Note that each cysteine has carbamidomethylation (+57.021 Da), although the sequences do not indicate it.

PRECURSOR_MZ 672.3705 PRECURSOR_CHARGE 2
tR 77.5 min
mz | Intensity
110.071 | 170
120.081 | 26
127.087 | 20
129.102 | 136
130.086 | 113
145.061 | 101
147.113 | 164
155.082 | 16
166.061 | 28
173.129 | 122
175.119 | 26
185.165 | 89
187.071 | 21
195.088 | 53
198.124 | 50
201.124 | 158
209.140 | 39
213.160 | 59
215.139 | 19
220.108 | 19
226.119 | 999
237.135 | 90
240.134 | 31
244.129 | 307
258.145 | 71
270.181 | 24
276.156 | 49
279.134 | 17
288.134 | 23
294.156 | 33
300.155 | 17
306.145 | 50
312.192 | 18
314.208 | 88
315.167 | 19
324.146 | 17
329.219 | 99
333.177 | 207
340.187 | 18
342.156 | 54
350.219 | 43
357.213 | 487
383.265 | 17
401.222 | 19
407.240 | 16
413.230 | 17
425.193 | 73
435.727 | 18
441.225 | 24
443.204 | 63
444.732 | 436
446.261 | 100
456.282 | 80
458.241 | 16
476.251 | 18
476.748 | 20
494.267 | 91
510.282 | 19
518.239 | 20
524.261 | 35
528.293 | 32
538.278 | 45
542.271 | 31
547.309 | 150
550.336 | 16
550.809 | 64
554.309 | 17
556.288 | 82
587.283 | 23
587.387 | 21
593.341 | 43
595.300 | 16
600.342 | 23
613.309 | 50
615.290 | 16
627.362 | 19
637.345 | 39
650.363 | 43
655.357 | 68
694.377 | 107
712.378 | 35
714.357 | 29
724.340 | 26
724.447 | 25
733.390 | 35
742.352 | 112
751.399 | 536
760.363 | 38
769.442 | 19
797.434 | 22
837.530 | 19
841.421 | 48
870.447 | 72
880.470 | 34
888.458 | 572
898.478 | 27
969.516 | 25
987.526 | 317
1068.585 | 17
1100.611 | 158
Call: (+43.01)-TVIVHGFTLGEK
P(correct): 99%
Modifications: carbamylation on the N-terminus; Precursor mass error: +1.4 ppm; Cleavages seen: 11 of 11; Taxon: Homo sapiens; Order taken from the database: none
Interpreted peaks:
mz,ion
110.071,imm(H)
120.081,imm(F)
129.102,y1-H2O
130.086,y1-NH3
145.061,b1
147.113,y1
185.165,VI-CO internal
187.071,GE internal
195.088,HG internal
209.140,VH-CO internal
213.160,VI internal
215.139,TL internal
226.119,b2-H2O
237.135,VH internal
244.129,b2
258.145,y2-H2O
276.156,y2
288.134,GFT-H2O internal
294.156,VHG internal
300.155,LGE internal
306.145,GFT internal
315.167,y3-H2O
329.219,a3
333.177,y3
342.156,HGF internal
350.219,IVH internal
357.213,b3
407.240,IVHG internal
435.727,y8-H2O²⁺
441.225,VHGF internal
443.204,HGFT internal
444.732,y8²⁺
446.261,y4
456.282,b4
494.267,y9²⁺
547.309,y5
550.809,y10²⁺
593.341,b5
600.342,y11²⁺
650.363,b6
694.377,y6
733.390,y7-H2O
751.399,y7
797.434,b7
870.447,y8-H2O
880.470,b8-H2O
888.458,y8
898.478,b8
969.516,y9-H2O
987.526,y9
1068.585,b10
1100.611,y10

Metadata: The sample was taken from Homo sapiens. Recorded for this sample: clinical group: histologically normal; time: fetal; material: placenta; extract: basic reversed-phase peptide fractionation; method: basic reversed-phase fractionation, LTQ Orbitrap Elite; fraction: 14. Digestion was done with trypsin. Fragmentation was done with HCD.